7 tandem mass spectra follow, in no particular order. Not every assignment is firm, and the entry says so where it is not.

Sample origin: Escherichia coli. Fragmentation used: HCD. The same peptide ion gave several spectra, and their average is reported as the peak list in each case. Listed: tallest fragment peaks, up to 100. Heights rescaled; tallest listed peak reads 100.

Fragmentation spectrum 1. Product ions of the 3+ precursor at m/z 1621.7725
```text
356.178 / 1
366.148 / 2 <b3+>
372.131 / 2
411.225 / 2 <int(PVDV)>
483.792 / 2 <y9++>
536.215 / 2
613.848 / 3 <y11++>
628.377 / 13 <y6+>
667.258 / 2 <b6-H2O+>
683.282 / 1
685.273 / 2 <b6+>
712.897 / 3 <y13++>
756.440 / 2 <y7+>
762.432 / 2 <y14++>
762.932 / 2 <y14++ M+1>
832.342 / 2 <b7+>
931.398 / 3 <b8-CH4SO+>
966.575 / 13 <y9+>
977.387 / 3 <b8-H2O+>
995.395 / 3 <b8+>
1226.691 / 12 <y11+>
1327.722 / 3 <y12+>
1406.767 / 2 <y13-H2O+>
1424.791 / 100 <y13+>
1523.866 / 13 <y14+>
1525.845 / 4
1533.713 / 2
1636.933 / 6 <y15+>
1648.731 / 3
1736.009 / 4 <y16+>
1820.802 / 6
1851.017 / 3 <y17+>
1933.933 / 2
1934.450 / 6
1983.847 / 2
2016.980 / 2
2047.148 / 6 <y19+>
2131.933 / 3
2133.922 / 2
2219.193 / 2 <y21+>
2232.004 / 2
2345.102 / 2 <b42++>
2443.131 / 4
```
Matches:
1. FMSTAM(ox)FYPC(cam)N(deam)YGYIN(deam)HTLSLDGDPVDVLVPTPYPLQPGSVIR, probability 0.45
2. FM(ox)STAMFYPC(cam)N(deam)YGYIN(deam)HTLSLDGDPVDVLVPTPYPLQPGSVIR, probability 0.45
Positional isomers that this scan does not fully resolve.

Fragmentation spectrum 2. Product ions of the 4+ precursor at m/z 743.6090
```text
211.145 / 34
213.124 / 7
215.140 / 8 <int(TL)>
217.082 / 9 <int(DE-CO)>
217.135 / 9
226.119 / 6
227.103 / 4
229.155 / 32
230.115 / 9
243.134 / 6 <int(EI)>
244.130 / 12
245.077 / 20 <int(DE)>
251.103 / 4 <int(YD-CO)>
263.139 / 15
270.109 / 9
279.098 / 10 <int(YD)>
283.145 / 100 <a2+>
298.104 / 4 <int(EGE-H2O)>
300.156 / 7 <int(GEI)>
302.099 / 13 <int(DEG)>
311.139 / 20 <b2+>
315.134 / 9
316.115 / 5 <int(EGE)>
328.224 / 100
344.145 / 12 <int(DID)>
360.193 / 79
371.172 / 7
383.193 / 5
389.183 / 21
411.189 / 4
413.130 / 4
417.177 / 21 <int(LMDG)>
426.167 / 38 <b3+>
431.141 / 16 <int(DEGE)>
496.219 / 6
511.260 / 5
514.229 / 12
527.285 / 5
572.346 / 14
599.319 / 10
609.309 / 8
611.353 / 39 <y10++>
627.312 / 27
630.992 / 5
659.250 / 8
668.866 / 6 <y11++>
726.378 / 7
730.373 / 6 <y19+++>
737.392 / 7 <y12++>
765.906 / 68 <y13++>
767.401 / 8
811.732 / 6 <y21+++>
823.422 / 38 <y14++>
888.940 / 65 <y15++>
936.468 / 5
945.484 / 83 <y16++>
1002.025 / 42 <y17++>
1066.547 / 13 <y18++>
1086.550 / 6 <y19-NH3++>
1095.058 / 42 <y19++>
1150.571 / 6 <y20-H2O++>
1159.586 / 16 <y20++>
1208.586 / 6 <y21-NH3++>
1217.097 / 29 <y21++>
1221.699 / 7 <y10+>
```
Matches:
1. FYDIDEGEILMDGHDLREYTLASLR, probability 0.99
PTMs: none

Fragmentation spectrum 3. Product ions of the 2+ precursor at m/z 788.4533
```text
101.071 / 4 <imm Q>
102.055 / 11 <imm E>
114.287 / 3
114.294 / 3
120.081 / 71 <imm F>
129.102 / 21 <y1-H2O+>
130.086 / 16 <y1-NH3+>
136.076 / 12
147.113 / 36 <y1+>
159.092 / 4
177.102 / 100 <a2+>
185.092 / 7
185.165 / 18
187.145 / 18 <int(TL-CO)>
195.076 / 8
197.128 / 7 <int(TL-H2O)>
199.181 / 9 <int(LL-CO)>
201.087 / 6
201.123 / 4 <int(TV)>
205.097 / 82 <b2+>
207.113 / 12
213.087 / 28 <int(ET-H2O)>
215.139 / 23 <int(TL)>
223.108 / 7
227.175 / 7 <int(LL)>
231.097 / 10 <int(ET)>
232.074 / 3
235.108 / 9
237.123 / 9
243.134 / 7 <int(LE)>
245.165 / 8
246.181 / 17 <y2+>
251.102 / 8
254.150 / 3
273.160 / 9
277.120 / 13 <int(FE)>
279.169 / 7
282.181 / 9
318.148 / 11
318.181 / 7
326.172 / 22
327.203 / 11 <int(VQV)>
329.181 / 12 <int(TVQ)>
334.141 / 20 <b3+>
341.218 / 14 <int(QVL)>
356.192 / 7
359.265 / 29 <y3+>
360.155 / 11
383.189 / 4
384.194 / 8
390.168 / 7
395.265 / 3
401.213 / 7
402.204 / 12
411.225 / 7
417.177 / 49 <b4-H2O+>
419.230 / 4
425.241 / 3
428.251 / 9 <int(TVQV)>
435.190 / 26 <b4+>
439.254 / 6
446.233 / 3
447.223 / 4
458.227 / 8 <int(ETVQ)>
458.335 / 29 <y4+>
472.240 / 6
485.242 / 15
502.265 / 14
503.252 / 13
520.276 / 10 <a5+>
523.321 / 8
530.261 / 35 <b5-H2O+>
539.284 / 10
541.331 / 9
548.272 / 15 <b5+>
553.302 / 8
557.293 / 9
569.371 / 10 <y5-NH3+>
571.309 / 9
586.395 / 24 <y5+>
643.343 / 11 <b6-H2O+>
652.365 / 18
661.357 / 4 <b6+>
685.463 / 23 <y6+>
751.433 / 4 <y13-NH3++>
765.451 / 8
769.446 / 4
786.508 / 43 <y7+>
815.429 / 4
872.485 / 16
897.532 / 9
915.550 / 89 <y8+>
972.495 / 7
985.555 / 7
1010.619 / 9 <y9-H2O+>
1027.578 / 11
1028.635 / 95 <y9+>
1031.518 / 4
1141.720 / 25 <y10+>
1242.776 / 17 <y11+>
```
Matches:
1. GFETLLETVQVLVK, probability 0.99
PTMs: none

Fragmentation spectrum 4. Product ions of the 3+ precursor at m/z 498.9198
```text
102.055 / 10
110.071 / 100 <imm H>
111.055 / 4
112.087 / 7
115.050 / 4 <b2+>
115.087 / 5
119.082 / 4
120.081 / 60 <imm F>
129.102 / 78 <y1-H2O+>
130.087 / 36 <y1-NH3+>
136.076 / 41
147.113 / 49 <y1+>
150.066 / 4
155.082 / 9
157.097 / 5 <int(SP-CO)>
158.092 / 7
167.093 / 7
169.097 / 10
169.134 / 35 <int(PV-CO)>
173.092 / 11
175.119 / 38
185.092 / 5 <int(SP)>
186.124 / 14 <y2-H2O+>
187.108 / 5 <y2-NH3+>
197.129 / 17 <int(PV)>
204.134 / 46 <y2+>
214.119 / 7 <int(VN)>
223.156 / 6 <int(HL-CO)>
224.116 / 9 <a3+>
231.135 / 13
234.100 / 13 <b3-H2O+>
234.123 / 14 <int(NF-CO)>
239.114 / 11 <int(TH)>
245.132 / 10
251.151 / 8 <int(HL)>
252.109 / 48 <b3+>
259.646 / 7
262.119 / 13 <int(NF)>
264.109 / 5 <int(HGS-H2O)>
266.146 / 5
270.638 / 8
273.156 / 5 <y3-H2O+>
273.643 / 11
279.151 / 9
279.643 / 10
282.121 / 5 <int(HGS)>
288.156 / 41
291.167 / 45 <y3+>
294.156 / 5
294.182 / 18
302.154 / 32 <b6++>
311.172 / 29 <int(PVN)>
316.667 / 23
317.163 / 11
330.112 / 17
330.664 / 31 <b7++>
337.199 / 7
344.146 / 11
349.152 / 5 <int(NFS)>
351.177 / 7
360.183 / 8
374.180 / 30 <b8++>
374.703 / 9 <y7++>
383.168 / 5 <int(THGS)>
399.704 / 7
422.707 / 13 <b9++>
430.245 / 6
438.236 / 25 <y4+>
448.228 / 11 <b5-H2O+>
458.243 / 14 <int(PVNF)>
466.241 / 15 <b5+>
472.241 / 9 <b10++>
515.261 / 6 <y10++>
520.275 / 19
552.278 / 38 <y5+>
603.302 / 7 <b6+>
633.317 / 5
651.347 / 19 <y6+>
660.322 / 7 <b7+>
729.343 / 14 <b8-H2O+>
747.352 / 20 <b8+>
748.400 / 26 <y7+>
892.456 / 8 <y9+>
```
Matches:
1. GGHLTHGSPVNFSGK, probability 0.99
PTMs: none

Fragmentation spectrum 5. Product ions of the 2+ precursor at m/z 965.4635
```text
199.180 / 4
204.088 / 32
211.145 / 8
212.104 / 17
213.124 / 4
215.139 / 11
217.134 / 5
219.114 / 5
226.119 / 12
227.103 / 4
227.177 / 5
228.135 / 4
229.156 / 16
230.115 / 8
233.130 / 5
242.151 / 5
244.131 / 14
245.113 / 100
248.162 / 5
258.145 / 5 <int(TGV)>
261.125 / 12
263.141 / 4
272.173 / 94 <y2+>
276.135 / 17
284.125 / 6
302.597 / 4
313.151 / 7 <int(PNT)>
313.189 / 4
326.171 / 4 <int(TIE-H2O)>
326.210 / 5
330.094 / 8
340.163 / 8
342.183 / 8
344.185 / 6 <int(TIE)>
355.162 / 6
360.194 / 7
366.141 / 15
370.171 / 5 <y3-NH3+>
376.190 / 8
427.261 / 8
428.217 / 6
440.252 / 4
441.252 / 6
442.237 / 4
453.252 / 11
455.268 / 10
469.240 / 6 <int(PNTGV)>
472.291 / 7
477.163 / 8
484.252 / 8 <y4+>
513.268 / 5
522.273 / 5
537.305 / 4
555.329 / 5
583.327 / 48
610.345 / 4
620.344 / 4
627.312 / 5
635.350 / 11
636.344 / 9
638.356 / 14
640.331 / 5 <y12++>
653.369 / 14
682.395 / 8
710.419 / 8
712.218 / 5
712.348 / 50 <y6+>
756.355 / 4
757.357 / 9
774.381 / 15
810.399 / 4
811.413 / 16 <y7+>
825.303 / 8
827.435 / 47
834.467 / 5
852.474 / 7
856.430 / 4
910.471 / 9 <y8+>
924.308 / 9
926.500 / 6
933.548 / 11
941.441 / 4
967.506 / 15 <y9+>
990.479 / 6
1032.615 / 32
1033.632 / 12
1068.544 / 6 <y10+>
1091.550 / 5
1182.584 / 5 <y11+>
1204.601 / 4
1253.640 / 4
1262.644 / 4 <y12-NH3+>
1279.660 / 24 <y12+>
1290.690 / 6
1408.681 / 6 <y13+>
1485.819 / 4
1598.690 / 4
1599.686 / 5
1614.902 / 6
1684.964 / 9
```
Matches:
1. FC(cam)TIEPNTGVVPMPDPR, probability 0.99
PTMs: carbamidomethylation on C2

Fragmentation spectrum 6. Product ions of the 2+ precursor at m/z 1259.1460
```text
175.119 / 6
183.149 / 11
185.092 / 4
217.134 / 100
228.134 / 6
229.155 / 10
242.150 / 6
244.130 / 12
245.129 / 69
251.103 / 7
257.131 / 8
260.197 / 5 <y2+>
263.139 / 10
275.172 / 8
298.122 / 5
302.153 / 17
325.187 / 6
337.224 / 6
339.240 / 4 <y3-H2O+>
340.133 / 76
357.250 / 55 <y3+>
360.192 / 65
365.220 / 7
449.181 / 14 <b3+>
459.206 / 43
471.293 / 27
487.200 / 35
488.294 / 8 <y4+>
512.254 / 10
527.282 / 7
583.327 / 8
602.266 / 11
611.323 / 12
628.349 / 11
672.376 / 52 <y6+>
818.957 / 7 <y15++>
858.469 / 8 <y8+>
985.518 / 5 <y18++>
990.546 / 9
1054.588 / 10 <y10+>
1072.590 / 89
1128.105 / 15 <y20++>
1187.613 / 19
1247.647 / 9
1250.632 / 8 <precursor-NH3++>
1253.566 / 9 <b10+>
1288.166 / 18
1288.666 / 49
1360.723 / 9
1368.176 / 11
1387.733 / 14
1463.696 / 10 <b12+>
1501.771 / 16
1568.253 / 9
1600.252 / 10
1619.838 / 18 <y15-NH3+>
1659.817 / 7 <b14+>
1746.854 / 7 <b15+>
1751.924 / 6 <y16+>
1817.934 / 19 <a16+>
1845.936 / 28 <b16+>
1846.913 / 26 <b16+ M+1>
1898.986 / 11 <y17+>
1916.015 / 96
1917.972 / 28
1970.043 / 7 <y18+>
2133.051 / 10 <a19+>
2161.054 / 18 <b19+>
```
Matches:
1. FDWVAFDESRPLPVSVPSMPLK, probability 0.99
PTMs: none

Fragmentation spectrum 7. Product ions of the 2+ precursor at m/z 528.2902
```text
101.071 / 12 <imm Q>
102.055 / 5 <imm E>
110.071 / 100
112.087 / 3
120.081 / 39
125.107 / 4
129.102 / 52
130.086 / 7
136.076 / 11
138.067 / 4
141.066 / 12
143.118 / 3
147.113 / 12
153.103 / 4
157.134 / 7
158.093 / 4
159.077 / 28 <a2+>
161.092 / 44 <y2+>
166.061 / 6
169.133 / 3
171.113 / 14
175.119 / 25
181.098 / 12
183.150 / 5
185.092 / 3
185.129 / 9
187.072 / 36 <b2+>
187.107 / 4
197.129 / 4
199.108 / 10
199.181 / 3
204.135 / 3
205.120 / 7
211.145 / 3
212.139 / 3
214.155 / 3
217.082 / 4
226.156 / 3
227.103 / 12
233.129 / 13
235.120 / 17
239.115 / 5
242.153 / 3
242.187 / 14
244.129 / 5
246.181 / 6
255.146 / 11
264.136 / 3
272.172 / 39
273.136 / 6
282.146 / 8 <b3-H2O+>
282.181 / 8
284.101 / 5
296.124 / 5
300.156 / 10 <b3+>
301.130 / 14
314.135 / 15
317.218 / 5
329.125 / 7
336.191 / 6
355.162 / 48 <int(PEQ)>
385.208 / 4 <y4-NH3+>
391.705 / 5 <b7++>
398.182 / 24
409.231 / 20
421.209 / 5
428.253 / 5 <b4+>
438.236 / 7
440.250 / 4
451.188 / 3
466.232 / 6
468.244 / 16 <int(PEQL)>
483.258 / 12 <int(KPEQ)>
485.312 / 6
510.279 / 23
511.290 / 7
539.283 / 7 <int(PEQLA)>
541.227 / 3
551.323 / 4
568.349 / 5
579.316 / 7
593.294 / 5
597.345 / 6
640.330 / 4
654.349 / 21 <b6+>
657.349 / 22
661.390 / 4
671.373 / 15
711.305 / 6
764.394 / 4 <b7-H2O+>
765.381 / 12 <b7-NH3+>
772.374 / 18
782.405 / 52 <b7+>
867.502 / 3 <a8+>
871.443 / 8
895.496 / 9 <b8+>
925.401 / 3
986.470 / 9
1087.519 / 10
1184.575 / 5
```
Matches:
1. GELKPEQLAA, probability 0.99
PTMs: none